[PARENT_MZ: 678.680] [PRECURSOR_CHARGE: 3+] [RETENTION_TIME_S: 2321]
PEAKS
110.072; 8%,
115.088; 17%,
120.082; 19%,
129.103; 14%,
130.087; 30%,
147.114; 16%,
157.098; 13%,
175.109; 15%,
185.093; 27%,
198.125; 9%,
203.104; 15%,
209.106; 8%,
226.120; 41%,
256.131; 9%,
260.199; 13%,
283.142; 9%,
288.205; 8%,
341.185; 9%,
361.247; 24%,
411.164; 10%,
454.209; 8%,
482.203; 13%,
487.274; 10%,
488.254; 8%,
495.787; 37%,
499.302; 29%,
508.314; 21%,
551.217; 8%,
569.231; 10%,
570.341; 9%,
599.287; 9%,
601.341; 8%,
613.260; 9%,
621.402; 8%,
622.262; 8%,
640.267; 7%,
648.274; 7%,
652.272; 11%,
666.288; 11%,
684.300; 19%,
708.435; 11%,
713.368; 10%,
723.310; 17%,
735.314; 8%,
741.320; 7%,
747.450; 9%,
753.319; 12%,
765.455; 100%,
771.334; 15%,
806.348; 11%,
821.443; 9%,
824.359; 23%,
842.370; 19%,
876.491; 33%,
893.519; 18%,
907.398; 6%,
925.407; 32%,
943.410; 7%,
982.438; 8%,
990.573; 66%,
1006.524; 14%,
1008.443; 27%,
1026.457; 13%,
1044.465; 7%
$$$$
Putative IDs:
1) TTASN[Deamidated]HASATTPQGSLFTLK [0.99]
Theoretical neutral mass: 2033.0065 Da; Intensity explained: 71%; Bond coverage: 15 of 19; Protein match: Leucine-rich repeat transmembrane protein FLRT1 (FLRT1, Q9NZU1); Residues: 394-413; Precursor neutral mass: 2033.018 Da; Residues the ladder does not order: A3-H6
Explained peaks: 110.072: immonium H | 120.082: immonium F | 129.103: y1-H2O+ | 130.087: y1-NH3+ | 147.114: y1+ | 175.109: a2+ | 185.093: b2-H2O+ | 198.125: int(PQ-CO) | 203.104: b2+ | 209.106: int(HA) | 226.120: int(PQ) | 256.131: b3-H2O+ | 260.199: y2+ | 283.142: int(PQG) | 361.247: y3+ | 411.164: int(ASN[Deamidated]H) | 487.274: y9-NH3++ | 495.787: y9++ | 508.314: y4+ | 613.260: b6+ | 621.402: y5+ | 666.288: b7-H2O+ | 684.300: b7+ | 708.435: y6+ | 747.450: y7-H2O+ | 753.319: b8-H2O+ | 765.455: y7+ | 771.334: b8+ | 824.359: b9-H2O+ | 842.370: b9+ | 876.491: y8-NH3+ | 893.519: y8+ | 925.407: b10-H2O+ | 943.410: b10+ | 990.573: y9+ | 1026.457: b11-H2O+ | 1044.465: b11+

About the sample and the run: Organism: Homo sapiens. Protease for the digest: trypsin. Ion dissociation was performed by HCD.